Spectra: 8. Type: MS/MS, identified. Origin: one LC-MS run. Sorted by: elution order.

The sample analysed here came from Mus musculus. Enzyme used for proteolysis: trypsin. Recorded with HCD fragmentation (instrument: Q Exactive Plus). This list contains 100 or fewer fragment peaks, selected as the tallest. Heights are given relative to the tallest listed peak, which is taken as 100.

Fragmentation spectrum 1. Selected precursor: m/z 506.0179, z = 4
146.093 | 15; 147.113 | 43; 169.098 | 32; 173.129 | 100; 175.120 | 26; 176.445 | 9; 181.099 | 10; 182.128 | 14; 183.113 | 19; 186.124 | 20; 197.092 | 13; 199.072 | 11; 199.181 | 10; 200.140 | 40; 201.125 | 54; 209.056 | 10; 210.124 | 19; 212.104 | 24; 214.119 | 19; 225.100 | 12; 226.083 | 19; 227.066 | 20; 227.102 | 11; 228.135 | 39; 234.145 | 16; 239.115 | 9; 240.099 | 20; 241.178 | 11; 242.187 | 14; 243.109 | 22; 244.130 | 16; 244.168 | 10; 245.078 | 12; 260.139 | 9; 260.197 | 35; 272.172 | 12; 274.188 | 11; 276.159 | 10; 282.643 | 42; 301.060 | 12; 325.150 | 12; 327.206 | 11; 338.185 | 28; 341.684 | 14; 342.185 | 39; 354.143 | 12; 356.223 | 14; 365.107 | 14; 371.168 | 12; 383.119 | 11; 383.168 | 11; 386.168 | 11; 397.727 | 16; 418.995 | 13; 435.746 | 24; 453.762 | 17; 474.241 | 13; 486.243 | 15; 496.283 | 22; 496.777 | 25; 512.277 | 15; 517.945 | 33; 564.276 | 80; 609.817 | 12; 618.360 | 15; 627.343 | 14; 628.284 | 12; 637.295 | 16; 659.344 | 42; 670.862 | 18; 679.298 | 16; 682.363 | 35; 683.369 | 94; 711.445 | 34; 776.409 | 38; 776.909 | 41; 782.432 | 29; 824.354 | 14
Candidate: VNQQPNANDKNSPPKEIK [highly likely]
Elemental formula: C85H141N27O30 | Matched intensity: 19% | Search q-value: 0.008 | Taxon: Mus musculus | Measured neutral mass: 2020.042 Da
Identified fragments:
147.113: y1+
186.124: a2+
197.092: b2-NH3+
214.119: b2+
242.187: y2-H2O+
260.197: y2+
325.150: b3-NH3+
356.223: y6++
517.945: y14+++
670.862: y12++
711.445: y6+
776.409: y14++
776.909: y14++ isotope

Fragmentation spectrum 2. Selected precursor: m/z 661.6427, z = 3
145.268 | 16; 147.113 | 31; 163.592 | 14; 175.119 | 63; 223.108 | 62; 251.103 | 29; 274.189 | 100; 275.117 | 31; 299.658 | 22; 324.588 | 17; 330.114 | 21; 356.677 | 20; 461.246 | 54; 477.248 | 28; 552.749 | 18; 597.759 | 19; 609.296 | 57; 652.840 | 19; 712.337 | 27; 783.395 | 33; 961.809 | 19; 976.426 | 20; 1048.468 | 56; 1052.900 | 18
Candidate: SYEQHNGVDGLANHGQTR [highly likely]
Elemental formula: C81H123N29O30 | Matched intensity: 42% | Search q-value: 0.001 | Taxon: Mus musculus | Measured neutral mass: 1981.906 Da
Identified fragments:
175.119: y1+
223.108: a2+
251.103: b2+
299.658: y5++
356.677: y6++
461.246: y4+
477.248: y9++
712.337: y6+
783.395: y7+

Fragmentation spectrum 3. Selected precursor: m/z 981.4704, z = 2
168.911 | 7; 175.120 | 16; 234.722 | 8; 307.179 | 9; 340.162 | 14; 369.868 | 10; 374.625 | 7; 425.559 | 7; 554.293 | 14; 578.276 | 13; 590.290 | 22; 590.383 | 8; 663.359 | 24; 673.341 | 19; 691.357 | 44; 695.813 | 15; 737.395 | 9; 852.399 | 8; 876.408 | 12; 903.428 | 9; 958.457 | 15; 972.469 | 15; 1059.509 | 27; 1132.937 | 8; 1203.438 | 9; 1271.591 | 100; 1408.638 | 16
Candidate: LPNQTHPDTPVGDESQAR [highly likely]
Elemental formula: C81H128N26O31 | Matched intensity: 80% | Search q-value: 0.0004 | Taxon: Mus musculus | Measured neutral mass: 1960.926 Da
Identified fragments:
175.120: y1+
307.179: b3-H2O+
340.162: int PNQ
554.293: b5+
590.290: y5+
663.359: a6+
673.341: b6-H2O+
691.357: b6+
695.813: y13-H2O++
876.408: y16++
903.428: b8+
958.457: y9+
972.469: precursor-H2O++
1059.509: y10+
1271.591: y12+
1408.638: y13+

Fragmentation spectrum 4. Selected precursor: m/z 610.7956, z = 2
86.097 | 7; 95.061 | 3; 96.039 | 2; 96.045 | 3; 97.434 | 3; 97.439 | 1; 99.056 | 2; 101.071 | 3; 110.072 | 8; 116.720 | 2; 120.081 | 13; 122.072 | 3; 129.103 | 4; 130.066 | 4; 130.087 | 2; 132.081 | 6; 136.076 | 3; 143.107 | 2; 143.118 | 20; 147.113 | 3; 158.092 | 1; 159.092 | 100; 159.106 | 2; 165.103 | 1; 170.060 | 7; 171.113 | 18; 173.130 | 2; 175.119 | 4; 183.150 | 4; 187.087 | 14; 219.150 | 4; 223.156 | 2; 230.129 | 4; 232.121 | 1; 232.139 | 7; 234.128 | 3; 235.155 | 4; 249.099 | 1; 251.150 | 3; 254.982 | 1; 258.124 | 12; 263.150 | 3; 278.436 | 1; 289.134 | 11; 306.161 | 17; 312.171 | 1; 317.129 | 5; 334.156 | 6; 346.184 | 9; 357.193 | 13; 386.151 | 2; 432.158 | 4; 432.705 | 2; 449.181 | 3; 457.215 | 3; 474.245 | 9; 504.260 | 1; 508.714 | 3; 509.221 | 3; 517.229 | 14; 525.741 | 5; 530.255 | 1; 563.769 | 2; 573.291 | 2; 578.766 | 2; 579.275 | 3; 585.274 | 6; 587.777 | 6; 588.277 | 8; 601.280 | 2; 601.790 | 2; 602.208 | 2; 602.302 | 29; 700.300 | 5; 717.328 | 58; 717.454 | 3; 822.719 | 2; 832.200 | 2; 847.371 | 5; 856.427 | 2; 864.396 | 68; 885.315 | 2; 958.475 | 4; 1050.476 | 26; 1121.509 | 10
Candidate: VAWFDQQNGR [almost certain]
Elemental formula: C54H77N17O16 | Matched intensity: 72% | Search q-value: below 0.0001 | Taxon: Mus musculus | Measured neutral mass: 1219.577 Da
Identified fragments:
101.071: imm Q
120.081: imm F
143.118: a2+
158.092: y1-NH3+
159.092: imm W
171.113: b2+
175.119: y1+
230.129: int AW-CO
232.139: y2+
258.124: int AW
306.161: int WF-CO
334.156: int WF
346.184: y3+
357.193: b3+
432.705: y7++
449.181: int WFD
457.215: y4-NH3+
474.245: y4+
504.260: b4+
517.229: y8-NH3++
525.741: y8++
585.274: y5-NH3+
601.280: b5-H2O+
601.790: precursor-H2O++
602.302: y5+
700.300: y6-NH3+
717.328: y6+
847.371: y7-NH3+
864.396: y7+
1050.476: y8+
1121.509: y9+

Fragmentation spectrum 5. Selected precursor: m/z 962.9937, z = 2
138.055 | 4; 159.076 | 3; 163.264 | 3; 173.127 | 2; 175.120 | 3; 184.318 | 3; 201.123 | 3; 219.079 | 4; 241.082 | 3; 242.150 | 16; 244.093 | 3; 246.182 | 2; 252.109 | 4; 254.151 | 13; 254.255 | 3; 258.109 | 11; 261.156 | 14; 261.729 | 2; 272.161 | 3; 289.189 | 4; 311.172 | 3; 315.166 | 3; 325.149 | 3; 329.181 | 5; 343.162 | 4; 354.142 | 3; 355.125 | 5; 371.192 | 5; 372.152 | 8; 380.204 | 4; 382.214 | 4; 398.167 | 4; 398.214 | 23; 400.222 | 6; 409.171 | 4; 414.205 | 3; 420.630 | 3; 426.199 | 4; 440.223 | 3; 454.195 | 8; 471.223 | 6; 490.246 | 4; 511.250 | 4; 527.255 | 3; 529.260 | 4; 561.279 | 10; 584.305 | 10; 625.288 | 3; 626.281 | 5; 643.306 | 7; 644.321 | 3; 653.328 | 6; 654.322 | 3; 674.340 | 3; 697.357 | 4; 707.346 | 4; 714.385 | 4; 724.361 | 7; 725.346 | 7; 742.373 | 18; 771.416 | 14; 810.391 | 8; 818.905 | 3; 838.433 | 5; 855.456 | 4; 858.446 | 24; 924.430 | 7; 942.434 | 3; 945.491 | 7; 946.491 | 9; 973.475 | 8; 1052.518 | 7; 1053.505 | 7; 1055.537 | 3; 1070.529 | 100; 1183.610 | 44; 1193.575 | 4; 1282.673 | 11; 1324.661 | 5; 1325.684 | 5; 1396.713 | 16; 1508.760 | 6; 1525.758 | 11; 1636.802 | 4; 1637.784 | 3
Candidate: ASIQENVLPDSPLYHNK [almost certain]
Elemental formula: C85H133N23O28 | Matched intensity: 74% | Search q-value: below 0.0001 | Taxon: Mus musculus | Measured neutral mass: 1923.973 Da
Identified fragments:
159.076: b2+
173.127: int SI-CO
201.123: int SI
242.150: int IQ
244.093: int EN
252.109: int HN
254.151: b3-H2O+
258.109: int QE
261.156: y2+
272.161: b3+
311.172: int SIQ-H2O
325.149: int ENV-H2O
329.181: int SIQ
343.162: int ENV
354.142: int QEN-H2O
371.192: int IQE
372.152: int QEN
380.204: y3-H2O+
382.214: b4-H2O+
398.214: y3+
400.222: b4+
471.223: int QENV
511.250: b5-H2O+
527.255: y9-NH3++
529.260: b5+
561.279: y4+
625.288: b6-H2O+
626.281: b6-NH3+
643.306: b6+
724.361: b7-H2O+
725.346: b7-NH3+
742.373: b7+
771.416: y6+
818.905: y14-NH3++
838.433: b8-NH3+
855.456: b8+
858.446: y7+
973.475: y8+
1052.518: y9-H2O+
1053.505: y9-NH3+
1070.529: y9+
1183.610: y10+
1282.673: y11+
1396.713: y12+
1525.758: y13+
1636.802: y14-NH3+

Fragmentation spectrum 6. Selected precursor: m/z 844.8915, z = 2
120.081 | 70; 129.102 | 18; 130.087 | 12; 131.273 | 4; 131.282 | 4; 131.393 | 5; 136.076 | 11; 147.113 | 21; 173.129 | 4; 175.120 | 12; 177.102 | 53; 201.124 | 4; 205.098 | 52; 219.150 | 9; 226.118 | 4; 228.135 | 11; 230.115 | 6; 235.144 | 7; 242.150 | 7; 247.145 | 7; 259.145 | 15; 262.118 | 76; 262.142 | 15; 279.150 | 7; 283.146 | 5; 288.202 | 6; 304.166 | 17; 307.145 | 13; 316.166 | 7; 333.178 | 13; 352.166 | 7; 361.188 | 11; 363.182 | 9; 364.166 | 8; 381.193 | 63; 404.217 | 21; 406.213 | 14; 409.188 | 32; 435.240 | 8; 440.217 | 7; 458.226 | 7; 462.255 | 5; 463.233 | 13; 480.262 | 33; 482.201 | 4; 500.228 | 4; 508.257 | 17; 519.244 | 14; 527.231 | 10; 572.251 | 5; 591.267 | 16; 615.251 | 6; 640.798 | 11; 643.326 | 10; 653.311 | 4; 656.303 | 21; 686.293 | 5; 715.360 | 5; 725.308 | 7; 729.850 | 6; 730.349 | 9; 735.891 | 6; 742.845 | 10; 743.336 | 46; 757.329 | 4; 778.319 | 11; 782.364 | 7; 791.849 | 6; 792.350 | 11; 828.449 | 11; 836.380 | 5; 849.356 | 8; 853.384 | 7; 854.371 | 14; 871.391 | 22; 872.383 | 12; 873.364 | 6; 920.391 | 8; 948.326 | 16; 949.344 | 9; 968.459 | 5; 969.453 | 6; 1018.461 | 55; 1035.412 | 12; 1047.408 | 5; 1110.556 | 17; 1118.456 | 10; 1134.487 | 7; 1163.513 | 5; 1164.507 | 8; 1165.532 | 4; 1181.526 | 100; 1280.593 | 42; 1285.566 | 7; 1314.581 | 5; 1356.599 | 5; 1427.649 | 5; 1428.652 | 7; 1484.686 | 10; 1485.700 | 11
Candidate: GFGFVYFQSHDAADK [almost certain]
Elemental formula: C79H105N19O23 | Matched intensity: 68% | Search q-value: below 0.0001 | Taxon: Mus musculus | Measured neutral mass: 1687.768 Da
Identified fragments:
120.081: imm F
129.102: y1-H2O+
130.087: y1-NH3+
136.076: imm Y
147.113: y1+
177.102: a2+
205.098: b2+
219.150: int FV-CO
247.145: int FV
262.118: b3+
262.142: y2+
304.166: int GFV
333.178: y3+
352.166: int FGF
381.193: a4+
404.217: y4+
409.188: b4+
480.262: a5+
500.228: int FQSH
508.257: b5+
519.244: y5+
591.267: y10++
640.798: y11++
653.311: b6-H2O+
656.303: y6+
742.845: y13++
743.336: y7+
836.380: precursor-NH3++
853.384: y8-H2O+
854.371: y8-NH3+
871.391: y8+
1018.461: y9+
1163.513: y10-H2O+
1164.507: y10-NH3+
1181.526: y10+
1280.593: y11+
1285.566: b11+
1356.599: b12+
1427.649: b13+
1428.652: b13+ isotope
1484.686: y13+
1485.700: y13+ isotope

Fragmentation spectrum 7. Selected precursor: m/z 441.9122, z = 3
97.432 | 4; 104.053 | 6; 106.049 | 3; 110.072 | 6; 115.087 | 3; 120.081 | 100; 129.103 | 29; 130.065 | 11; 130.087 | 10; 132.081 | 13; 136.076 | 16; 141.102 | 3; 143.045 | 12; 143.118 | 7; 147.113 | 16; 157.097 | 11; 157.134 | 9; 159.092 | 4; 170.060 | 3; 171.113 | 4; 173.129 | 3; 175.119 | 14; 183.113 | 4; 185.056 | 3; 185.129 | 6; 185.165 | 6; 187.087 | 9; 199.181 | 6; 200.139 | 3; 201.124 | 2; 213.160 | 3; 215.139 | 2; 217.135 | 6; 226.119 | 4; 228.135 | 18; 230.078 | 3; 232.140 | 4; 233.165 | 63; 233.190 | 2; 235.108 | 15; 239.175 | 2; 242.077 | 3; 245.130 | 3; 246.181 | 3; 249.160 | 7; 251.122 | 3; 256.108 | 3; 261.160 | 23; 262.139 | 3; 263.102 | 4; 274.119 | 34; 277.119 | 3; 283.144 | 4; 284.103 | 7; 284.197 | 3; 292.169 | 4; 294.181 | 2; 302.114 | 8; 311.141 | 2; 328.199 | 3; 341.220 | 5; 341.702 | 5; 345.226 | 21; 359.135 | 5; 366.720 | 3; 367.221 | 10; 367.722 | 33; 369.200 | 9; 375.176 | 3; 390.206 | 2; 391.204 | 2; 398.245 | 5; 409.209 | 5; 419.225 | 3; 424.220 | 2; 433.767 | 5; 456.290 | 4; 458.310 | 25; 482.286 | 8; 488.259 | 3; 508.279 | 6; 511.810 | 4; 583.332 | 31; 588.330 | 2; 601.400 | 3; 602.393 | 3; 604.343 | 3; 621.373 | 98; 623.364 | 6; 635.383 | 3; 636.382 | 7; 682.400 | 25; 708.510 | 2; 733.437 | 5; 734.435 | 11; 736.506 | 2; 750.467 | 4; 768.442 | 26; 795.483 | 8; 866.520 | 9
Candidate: DWGVALVTLHGR [almost certain]
Elemental formula: C60H94N18O16 | Matched intensity: 20% | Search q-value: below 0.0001 | Taxon: Mus musculus | Measured neutral mass: 1322.715 Da
Identified fragments:
110.072: imm H
159.092: imm W
175.119: y1+
232.140: y2+
274.119: a2+
284.103: b2-H2O+
292.169: y5++
302.114: b2+
341.702: y6++
359.135: b3+
369.200: y3+
398.245: y7++
433.767: y8++
482.286: y4+
511.810: y10++
583.332: y5+
682.400: y6+
795.483: y7+
866.520: y8+

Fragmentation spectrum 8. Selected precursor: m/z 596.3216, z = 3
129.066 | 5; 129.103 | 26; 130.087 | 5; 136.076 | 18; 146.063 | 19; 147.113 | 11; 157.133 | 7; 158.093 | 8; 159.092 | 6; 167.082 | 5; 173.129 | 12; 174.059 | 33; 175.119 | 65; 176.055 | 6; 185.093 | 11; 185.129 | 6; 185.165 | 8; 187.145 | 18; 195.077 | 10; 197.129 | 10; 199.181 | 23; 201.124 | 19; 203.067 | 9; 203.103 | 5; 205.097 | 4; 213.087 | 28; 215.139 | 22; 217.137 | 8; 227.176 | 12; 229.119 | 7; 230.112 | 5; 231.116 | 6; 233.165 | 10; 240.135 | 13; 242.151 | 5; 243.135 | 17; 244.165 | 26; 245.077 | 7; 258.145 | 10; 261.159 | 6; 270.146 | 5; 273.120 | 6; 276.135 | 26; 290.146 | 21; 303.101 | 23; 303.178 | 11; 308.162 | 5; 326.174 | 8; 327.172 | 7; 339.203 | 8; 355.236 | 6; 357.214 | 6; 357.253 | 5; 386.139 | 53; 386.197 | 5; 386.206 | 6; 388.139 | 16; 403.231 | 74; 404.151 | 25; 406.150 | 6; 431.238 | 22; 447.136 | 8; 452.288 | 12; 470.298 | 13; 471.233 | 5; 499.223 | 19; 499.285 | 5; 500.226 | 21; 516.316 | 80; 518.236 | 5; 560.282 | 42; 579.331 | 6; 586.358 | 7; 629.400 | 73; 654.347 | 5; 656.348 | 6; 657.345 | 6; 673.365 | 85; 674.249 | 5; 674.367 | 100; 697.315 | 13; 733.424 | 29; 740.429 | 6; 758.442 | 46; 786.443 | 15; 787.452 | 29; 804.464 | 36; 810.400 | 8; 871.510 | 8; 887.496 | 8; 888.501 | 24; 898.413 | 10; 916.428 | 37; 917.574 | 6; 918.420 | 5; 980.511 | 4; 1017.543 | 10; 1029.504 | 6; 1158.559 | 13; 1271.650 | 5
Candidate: EKVISDEDLELLLDR [almost certain]
Elemental formula: C77H131N19O29 | Matched intensity: 32% | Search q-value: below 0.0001 | Taxon: Mus musculus | Measured neutral mass: 1785.943 Da
Identified fragments:
158.093: y1-NH3+
175.119: y1+
240.135: b2-H2O+
258.145: b2+
273.120: y2-NH3+
290.146: y2+
339.203: b3-H2O+
357.214: b3+
386.206: y3-NH3+
403.231: y3+
447.136: int SDED
452.288: b4-H2O+
470.298: b4+
499.285: y4-NH3+
516.316: y4+
629.400: y5+
654.347: b6-H2O+
740.429: y6-H2O+
758.442: y6+
898.413: b8-H2O+
916.428: b8+
1029.504: b9+
1158.559: b10+
1271.650: b11+
Looks chimeric with: AGFLAFTQLPK (2+, m/z 596.84): b2+ 129.066, y1+ 147.113, y2+ 244.165, b3+ 276.135, y3+ 357.253, y5+ 586.358, y6+ 733.424, y7+ 804.464